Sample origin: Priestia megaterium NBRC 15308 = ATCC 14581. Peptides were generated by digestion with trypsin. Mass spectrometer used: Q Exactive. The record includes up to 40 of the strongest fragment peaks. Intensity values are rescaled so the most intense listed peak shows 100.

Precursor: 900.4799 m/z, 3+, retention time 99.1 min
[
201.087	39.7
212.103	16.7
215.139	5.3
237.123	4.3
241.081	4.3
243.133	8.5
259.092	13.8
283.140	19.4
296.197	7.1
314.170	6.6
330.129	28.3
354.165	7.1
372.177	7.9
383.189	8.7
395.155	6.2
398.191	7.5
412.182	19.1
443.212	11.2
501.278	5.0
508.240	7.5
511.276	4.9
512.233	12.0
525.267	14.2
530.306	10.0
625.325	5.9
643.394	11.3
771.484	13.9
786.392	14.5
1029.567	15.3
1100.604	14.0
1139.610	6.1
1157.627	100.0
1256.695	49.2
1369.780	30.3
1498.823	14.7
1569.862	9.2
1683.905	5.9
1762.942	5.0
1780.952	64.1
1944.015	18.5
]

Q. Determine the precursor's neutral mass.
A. Take the m/z, subtract 1.00728, multiply what remains by 3, and you get 2698.418 Da.

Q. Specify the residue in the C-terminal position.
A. R, arginine.

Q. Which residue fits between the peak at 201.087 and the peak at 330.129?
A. Subtraction gives 129.042, which matches the residue mass of glutamate (E) (129.043).

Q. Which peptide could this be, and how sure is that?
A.
#1 AEELLSLYPNAELVGAEEKLNQLR	0.99

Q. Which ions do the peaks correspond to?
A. y(10) 1157.63; y(16) 1780.95; y(11) 1256.70; b(2) 201.09; y(12) 1369.78; b(3) 330.13; int(PNA) 283.14; int(PNAE) 412.18; y(17) 1944.02; int(PN) 212.10; y(8) 1029.57; y(13) 1498.82; int(PNAEL) 525.27; y(9) 1100.60; y(6) 771.48; int(EE) 259.09; y(5) 643.39; b(4) 443.21; y(4) 530.31; y(14) 1569.86; int(EL) 243.13; int(EEL) 372.18; int(EEL-H2O) 354.17; int(AEL) 314.17; y(10)-H2O 1139.61; y(15) 1683.91; b(6)-H2O 625.33; int(EL-CO) 215.14; y(16)-H2O 1762.94; int(EE-H2O) 241.08